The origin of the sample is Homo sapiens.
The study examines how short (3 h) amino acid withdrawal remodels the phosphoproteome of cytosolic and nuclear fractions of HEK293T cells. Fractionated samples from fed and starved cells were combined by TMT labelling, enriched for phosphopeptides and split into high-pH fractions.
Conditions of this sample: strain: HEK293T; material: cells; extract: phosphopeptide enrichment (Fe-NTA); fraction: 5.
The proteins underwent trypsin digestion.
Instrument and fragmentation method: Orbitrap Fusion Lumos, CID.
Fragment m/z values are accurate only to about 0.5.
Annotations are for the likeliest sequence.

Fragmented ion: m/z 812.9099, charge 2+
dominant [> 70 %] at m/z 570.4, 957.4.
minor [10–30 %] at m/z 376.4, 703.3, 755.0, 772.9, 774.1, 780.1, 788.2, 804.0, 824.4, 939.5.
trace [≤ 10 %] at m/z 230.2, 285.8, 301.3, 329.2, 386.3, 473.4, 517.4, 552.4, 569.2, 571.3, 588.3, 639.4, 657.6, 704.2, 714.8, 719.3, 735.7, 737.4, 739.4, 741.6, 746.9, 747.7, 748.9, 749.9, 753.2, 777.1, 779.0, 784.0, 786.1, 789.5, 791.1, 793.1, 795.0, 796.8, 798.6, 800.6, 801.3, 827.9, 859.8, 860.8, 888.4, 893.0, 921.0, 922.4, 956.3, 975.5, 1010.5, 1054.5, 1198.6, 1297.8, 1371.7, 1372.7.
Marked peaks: y1 at 376.4 | y2 at 473.4 | y3 at 570.4 | y4 at 737.4 | y6 at 922.4 | b1 at 329.2 | b2 at 386.3 | b3 at 517.4 | b4 at 588.3 | b5 at 703.3 | b7 at 888.4 | y3-H2O at 552.4 | y4-H3PO4 at 639.4 | y4-H2O at 719.3 | y6-H3PO4 at 824.4 | y7-H3PO4 at 939.5 | y8-H3PO4 at 1010.5 | y10-H3PO4 at 1198.6 | b8-H3PO4 at 957.4 | b9-H3PO4 at 1054.5 | a1 at 301.3 | precursor-H2O++ at 804.0 | b5 13C at 704.2
Putative peptide: [TMT6plex]-VGMADANS[Phospho]PPK[TMT6plex]
Estimated probability: 99%
Could also be: nothing close
Chemical formula: C61[13C]8H116N15[15N]2O23PS | Theoretical neutral mass: 1623.8097 Da | Mass error: -2.8 ppm | Matched intensity: 61% | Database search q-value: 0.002 | From protein: DNA (cytosine-5)-methyltransferase 1 (DNMT1, P26358) | Protein positions: 120-130 | Measured neutral mass: 1623.805 Da | Stretches of unproven order: A6-N7